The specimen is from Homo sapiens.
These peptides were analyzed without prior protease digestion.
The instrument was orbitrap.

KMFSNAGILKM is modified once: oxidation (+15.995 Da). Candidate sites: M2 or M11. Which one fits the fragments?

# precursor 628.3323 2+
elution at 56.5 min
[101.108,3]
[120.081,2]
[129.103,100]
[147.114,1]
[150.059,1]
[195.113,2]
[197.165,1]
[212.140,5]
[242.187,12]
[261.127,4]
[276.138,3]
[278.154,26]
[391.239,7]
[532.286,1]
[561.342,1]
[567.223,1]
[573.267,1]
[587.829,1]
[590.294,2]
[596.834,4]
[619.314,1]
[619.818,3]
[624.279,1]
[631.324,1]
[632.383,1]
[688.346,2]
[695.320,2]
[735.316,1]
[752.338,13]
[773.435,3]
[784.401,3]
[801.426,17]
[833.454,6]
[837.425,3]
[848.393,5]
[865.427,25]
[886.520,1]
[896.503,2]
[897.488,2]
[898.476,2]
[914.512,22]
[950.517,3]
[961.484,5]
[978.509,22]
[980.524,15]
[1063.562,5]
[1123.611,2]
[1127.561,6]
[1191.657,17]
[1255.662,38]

Compatible with y2 at 278.154, b8 at 865.427 and y9 at 980.524: M2. Not compatible: M11. Modified at M2: KM[+15.9949]FSNAGILKM.

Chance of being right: 99%
Ions assigned: 1255.66 prec, 278.15 y2, 865.43 b8, 978.51 b9, 914.51 b9-CH4SO, 801.43 b8-CH4SO, 980.52 y9, 752.34 b7, 391.24 y3, 1127.56 y10, 833.45 y8, 1063.56 y10-CH4SO, 848.39 b8-NH3, 212.14 b2-CH4SO, 961.48 b9-NH3, 261.13 y2-NH3, 837.43 a8, 950.52 a9, 101.11 a1, 619.82 prec-NH3^2+, 276.14 b2, 120.08 immonium F, 688.35 b7-CH4SO, 695.32 b6, 561.34 y5, 632.38 y6, 624.28 b5, 631.32 b6-CH4SO, 150.06 y1, 735.32 b7-NH3